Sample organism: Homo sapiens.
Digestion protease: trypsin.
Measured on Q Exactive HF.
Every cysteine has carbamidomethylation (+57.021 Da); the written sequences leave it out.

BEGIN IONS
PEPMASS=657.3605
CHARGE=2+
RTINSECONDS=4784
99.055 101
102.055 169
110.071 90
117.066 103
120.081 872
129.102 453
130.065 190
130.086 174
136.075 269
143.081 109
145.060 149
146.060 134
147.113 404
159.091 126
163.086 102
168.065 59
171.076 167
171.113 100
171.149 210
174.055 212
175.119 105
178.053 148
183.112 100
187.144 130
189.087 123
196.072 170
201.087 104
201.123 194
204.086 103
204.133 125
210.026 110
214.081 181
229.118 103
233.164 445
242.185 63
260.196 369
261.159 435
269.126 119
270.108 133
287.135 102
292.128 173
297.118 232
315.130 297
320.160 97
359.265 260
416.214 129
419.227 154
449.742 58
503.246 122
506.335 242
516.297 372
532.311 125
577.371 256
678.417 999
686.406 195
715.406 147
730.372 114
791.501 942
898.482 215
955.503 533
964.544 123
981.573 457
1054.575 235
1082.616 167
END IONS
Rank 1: GSSTW[Trp->Kynurenin]LTAFVLK
Confidence in the match: strong, 90%
Formula: C61H96N14O18 | Calculated monoisotopic mass: 1312.7027 Da | Matched intensity: 52% | Source protein: Complement C4-B (C4B, P0C0L5) | Position in protein: 1073-1084 | Taxon: Homo sapiens | Precursor neutral mass: 1312.706 Da
Explained peaks: 678.417 (y6), 791.501 (y7), 120.081 (immonium F), 981.573 (y8), 129.102 (y1-H2O), 147.113 (y1), 260.196 (y2), 315.130 (b4-H2O), 359.265 (y3), 577.371 (y5), 506.335 (y4), 214.081 (b3-H2O), 130.086 (y1-NH3), 292.128 (int TW[Trp->Kynurenin]), 171.076 (int ST-H2O), 1082.616 (y9), 419.227 (int TAFV), 145.060 (b2), 159.091 (immonium W), 964.544 (y8-NH3), 189.087 (int ST), 117.066 (a2), 320.160 (int TAF), 242.185 (y2-H2O)